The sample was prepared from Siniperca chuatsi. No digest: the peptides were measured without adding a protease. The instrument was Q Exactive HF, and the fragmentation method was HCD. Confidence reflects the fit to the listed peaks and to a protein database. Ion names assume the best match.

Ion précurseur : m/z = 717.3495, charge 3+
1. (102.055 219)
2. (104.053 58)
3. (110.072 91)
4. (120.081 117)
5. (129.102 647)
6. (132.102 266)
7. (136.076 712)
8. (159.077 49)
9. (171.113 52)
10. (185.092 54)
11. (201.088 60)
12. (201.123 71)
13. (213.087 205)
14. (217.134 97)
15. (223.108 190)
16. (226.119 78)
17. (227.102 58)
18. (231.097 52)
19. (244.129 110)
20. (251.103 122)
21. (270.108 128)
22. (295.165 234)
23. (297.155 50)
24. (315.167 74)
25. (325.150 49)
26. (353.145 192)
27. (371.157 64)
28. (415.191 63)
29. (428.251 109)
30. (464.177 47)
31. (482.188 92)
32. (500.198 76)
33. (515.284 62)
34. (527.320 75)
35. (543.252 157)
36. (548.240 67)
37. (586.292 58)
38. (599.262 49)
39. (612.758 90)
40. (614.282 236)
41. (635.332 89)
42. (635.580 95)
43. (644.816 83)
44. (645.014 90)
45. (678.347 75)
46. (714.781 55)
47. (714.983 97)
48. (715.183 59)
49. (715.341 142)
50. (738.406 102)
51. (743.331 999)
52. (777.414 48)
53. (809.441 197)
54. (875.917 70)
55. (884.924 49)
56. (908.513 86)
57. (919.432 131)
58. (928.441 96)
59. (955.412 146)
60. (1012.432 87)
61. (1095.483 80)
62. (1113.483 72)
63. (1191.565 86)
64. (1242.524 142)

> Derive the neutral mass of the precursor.
Taking the proton mass 1.00728 off the m/z and then multiplying by 3 gives 2149.027 Da.

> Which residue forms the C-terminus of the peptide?
L/I, leucine or isoleucine.

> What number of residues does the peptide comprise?
Residue count: 19.

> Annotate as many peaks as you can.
[(743.331, "b(6)"), (136.076, "Imm-Y"), (132.102, "y(1)"), (295.165, "y(2)"), (102.055, "Imm-E"), (213.087, "int PD"), (809.441, "y(7)"), (223.108, "int SY-CO"), (543.252, "b(4)"), (955.412, "b(8)"), (715.341, "a(6)"), (1242.524, "b(11)"), (919.432, "b(17)-H2O²⁺"), (270.108, "int PDG"), (251.103, "int SY"), (244.129, "int DK"), (428.251, "int ADKI"), (738.406, "y(6)"), (928.441, "b(17)²⁺"), (612.758, "b(11)-H2O²⁺"), (1012.432, "b(9)"), (908.513, "y(8)"), (500.198, "int PDGTE"), (315.167, "int ADK"), (1113.483, "b(10)"), (201.123, "int IS"), (875.917, "b(16)-H2O²⁺"), (548.240, "b(10)-H2O²⁺"), (371.157, "int PDGT"), (415.191, "b(3)"), (201.088, "int AE"), (227.102, "int EP"), (185.092, "int PD-CO"), (171.113, "int VA"), (231.097, "int TE"), (159.077, "int GT"), (884.924, "b(16)²⁺")]

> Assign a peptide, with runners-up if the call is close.
REEQAEPDGTEVADKISYL
P(correct): 99%

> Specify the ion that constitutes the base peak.
mz=743.331; ion=b(6); description=the first 6 residues (REEQAE), charge 1+